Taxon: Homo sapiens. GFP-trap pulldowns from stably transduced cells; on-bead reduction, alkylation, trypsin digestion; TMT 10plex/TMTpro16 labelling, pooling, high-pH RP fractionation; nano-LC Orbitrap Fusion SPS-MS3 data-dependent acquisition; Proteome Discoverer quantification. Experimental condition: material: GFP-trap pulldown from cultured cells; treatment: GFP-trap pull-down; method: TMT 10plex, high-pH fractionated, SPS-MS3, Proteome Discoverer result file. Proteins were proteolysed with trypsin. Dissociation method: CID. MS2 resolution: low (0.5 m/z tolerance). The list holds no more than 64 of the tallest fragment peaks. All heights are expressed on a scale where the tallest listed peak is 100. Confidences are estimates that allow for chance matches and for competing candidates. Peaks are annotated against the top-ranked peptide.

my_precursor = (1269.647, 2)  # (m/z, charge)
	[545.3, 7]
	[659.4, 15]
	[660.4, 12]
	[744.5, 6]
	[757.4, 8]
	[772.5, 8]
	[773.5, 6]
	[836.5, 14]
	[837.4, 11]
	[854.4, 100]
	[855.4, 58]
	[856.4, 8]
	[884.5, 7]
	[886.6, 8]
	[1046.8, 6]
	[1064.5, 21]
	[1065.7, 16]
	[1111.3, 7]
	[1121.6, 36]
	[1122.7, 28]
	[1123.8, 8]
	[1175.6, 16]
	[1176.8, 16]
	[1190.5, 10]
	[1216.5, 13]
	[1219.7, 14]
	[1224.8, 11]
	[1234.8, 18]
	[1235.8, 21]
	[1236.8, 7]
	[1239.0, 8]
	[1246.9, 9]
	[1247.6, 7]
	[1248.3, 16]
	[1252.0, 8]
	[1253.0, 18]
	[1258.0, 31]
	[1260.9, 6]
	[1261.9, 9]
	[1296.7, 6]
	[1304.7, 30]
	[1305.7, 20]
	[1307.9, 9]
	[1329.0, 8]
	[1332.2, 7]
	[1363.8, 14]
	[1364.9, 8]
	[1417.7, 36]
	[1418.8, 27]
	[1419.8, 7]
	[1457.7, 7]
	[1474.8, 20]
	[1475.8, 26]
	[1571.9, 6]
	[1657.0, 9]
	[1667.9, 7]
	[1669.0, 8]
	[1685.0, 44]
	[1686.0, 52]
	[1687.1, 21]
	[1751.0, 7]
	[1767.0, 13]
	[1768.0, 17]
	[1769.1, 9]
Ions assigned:
| m/z | ion |
|---|---|
| 854.4 | y7 |
| 855.4 | y7 13C |
| 1686.0 | b13 13C |
| 1685.0 | b13 |
| 1417.7 | b10 |
| 1121.6 | y10 |
| 1304.7 | b9 |
| 1122.7 | y10 13C |
| 1418.8 | b10 13C |
| 1475.8 | y13-NH3 |
| 1064.5 | y9 |
| 1474.8 | b11 or y13-H2O |
| 1305.7 | b9 13C |
| 1234.8 | y11 |
| 1768.0 | y15 13C |
| 1065.7 | y9 13C |
| 1175.6 | b8 |
| 659.4 | b4 |
| 1363.8 | y12 |
| 836.5 | y7-H2O |
| 1767.0 | y15 |
| 660.4 | y5 |
| 772.5 | b5 |
| 757.4 | y6 |
| 1669.0 | b13-NH3 13C |
| 1364.9 | y12 13C |
| 886.6 | b6 |
| 1457.7 | b11-NH3 |
| 545.3 | b3 |
| 1667.9 | b13-NH3 |
| 1260.9 | prec-H2O++ |
| 1571.9 | b12 |
| 744.5 | a5 |
Leading candidate: [TMT6plex]-DLSNINC[Carbamidomethyl]EELGPLPPGWEIR
Conf.: secure, 99%
Modifications: a TMT 6/10/11-plex tag on the N-terminus and carbamidomethylation on C7
Molecular formula: C109[13C]4H177N28[15N]O35S
Theoretical neutral mass: 2537.2787 Da
Share of listed intensity explained: 68%
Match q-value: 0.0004
Protein's organism: Homo sapiens
Measured neutral mass: 2537.279 Da